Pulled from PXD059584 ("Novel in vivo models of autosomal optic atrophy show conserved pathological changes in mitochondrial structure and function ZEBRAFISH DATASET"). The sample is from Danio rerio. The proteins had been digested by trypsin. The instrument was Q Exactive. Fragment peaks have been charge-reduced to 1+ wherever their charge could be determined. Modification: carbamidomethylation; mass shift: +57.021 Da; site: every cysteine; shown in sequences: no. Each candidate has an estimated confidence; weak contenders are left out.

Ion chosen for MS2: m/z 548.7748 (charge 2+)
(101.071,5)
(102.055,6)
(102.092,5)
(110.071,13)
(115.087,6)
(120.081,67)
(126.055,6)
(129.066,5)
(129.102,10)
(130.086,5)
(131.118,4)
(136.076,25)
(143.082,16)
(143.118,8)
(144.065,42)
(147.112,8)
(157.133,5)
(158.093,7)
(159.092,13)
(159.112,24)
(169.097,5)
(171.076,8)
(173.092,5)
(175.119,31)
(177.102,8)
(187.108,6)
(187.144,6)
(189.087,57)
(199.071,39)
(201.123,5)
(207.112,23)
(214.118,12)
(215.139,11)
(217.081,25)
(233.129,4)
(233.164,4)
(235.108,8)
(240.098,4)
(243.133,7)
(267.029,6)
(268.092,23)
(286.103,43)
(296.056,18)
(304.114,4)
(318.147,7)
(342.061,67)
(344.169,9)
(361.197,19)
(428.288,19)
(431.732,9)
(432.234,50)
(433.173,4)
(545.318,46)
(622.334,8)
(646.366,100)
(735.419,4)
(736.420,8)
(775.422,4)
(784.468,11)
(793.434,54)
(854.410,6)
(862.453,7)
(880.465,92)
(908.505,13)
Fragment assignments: y1 +R (175.119); y2 +W (361.197); y3 +A (432.234); y4 +L (545.318); y5 +T (646.366); y6 +F (793.434); y7 +S (880.465); b2 +DT (217.081); b3 +S (304.114); y1-17 (158.093); y2-17 (344.169); y6-18 (775.422); y7-18 (862.453); y7-18(2+) (431.732); b2-18 (199.071); b3-18 (286.103); b4-18 (433.173); a2 (189.087); internal TL-28 (187.144); internal SF-28 (207.112); internal TL (215.139); internal SF (235.108); imm F (120.081); imm W (159.092)
Call: DTSFTLAWR
Match confidence: confident, 99%
Mods: none | Formula: C50H73N13O15 | Theoretical neutral mass: 1095.5349 Da | Error: +0.1 ppm | Matched intensity: 62% | Taxon: Danio rerio | Observed mass: 1095.535 Da